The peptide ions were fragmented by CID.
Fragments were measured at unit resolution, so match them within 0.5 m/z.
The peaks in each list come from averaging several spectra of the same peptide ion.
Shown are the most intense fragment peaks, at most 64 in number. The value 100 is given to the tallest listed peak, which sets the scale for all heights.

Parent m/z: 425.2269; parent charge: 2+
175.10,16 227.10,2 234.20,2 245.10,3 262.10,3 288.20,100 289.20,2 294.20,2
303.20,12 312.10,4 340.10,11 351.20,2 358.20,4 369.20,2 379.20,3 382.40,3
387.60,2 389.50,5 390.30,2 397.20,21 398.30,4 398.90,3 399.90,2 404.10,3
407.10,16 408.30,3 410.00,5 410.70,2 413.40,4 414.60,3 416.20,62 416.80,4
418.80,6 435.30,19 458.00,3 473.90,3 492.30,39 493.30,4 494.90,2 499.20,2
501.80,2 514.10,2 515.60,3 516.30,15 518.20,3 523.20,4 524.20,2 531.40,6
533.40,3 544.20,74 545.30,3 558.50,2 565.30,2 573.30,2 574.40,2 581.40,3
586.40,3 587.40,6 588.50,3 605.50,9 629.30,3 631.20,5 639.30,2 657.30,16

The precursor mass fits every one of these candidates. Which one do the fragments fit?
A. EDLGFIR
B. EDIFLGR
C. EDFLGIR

A

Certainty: 98%
Fragment matches:
- y1, 175.10
- b2-H2O, 227.10
- b2, 245.10
- y2, 288.20
- y5(2+), 303.20
- b3-H2O, 340.10
- b3, 358.20
- b4-H2O, 397.20
- b4-H2O+i, 398.30
- p-H2O(2+), 416.20
- y3, 435.30
- y4, 492.30
- y4+i, 493.30
- b5-H2O, 544.20
- b5-H2O+i, 545.30
- y5, 605.50
- b6-H2O, 657.30